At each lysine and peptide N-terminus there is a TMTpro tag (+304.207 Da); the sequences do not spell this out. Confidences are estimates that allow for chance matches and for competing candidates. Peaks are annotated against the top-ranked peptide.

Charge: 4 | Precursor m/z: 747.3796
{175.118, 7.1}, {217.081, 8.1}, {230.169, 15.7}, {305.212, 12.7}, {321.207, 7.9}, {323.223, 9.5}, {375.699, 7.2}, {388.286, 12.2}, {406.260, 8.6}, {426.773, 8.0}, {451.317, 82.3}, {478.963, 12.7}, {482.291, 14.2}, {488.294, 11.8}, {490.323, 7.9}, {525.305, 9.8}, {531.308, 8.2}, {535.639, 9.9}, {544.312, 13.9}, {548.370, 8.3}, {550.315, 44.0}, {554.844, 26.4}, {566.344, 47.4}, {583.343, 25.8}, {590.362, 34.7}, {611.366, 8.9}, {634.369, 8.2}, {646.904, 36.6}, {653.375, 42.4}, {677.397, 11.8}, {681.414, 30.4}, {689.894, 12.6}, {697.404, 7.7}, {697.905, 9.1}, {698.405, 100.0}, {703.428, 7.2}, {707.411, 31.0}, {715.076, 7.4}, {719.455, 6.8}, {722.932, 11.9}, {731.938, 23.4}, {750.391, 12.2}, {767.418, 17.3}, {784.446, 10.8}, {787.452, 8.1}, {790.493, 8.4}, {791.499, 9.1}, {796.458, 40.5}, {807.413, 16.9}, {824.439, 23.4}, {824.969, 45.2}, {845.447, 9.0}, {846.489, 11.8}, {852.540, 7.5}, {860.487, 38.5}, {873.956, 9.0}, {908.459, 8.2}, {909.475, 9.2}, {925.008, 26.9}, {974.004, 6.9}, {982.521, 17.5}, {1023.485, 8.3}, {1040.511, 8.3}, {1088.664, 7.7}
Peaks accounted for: internal-DT = 217.081, cleaved tag = 305.212, y4-NH3++ = 375.699, y1 = 451.317, b3++ = 490.323, b4++ = 554.844, y2 = 566.344, b5++ = 590.362, b6++ = 646.904, y3 = 653.375, b7-H3PO4++ = 681.414, b8-H3PO4++ = 731.938, y4-NH3 = 750.391, y4 = 767.418, b9-H3PO4++ = 796.458, y5-NH3 = 807.413, y5 = 824.439, b10-H3PO4++ = 824.969, b9++ = 845.447, b11-H3PO4++ = 860.487, b10++ = 873.956, y6-NH3 = 908.459, b11++ = 909.475, b12-H3PO4++ = 925.008, b12++ = 974.004, b13-H3PO4++ = 982.521, y7-NH3 = 1023.485, y7 = 1040.511
Proposed sequence: KLEEALS(ph)TEGAEDTGNSDK 95% / KLEEALST(ph)EGAEDTGNSDK 5%
The doubt is over which residue is modified.
Modified residues: phosphorylation on S7; Molecular formula: C104[13C]21H208N25[15N]6O49P; Precursor mass error: -3.6 ppm; Bond coverage: 13 of 18; Measured neutral mass: 2985.489 Da; Residues the ladder does not order: K1-E3, S7-E9, D13-T14

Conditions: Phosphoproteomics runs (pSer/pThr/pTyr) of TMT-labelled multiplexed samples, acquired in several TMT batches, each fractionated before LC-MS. Sample details: fraction: 7. Protease for the digest: trypsin. The data were collected using HCD fragmentation.